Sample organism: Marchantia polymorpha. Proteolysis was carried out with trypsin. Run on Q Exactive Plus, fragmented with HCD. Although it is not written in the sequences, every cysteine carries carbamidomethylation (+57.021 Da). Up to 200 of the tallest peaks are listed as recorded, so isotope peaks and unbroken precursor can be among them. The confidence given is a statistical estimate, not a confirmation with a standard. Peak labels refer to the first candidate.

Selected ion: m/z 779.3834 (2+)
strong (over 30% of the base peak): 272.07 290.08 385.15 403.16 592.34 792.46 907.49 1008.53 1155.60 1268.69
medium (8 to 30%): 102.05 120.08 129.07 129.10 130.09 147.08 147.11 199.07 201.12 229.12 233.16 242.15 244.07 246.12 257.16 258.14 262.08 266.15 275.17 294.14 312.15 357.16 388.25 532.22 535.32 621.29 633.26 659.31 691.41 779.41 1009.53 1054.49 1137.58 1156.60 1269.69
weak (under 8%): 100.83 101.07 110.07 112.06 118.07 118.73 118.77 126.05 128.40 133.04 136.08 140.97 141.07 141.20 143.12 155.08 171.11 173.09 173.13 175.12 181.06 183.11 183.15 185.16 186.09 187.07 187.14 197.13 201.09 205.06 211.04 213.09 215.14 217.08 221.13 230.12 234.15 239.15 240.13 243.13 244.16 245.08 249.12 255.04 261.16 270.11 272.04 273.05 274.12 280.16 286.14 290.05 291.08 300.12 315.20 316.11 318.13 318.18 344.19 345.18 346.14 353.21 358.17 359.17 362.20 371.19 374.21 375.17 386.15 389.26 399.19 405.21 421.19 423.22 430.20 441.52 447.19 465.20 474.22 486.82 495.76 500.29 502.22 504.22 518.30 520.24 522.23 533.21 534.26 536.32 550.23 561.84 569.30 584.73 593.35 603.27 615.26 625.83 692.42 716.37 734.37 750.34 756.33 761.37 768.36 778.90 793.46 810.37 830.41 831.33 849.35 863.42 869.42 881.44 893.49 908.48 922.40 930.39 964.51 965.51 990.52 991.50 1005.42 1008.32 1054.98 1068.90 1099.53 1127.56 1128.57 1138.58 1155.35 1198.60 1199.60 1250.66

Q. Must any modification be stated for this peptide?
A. No, none.

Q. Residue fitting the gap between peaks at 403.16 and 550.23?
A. A difference of 147.07 is observed; it matches phenylalanine (F), residue mass 147.07.

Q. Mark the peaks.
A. y1 +K (147.11), y2 +Q (275.17), y3 +I (388.25), y4 +F (535.32), y5 +G (592.34), y6 +V (691.41), y7 +T (792.46), y8 +D (907.49), y9 +T (1008.53), y10 +F (1155.60), y11 +L (1268.69), b2 +EC (290.08), b3 +L (403.16), b4 +F (550.23), y1-18 (129.10), y1-17 (130.09), y2-18 (257.16), y2-17 (258.14), y4-17 (518.30), y9-18 (990.52), y9-18^2 (495.76), y10-18^2 (569.30), b2-18 (272.07), b3-18 (385.15), b4-18 (532.22), b7-18 (849.35), a1 (102.05), a2 (262.08), a3 (375.17), a4 (522.23), int TV-28 (173.13), int TV-18 (183.11), int TD-18 (199.07), int TV (201.12), int TD (217.08), int FT-28 (221.13), int LF-28 (233.16), int IQ (242.15), int CL-28 (246.12), int FT (249.12), int LF (261.16), int CL (274.12), int TDT-18 (300.12), int TDT (318.13), int GFI (318.18), int LFT-18 (344.19), int LFT (362.20), int TVGF (405.21), int FTDT (465.20), imm Q (101.07), imm F (120.08), imm C(cam) (133.04), b2+i (291.08), b3-18+i (386.15), y3+i (389.26), y5+i (593.35), y6+i (692.42), y7+i (793.46), y8+i (908.48), y9+i (1009.53), y10+i (1156.60), y11+i (1269.69)

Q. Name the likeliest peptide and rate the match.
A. ECLFTDTVGFIQK
Confidence in the match: 99%
Alternatives: none

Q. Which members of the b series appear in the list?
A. b2, b3 and b4.

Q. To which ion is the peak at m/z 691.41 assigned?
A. m/z 691.41 is assigned as y6, that is, the last 6 residues (VGFIQK), charge 1+.

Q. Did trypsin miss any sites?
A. No, none.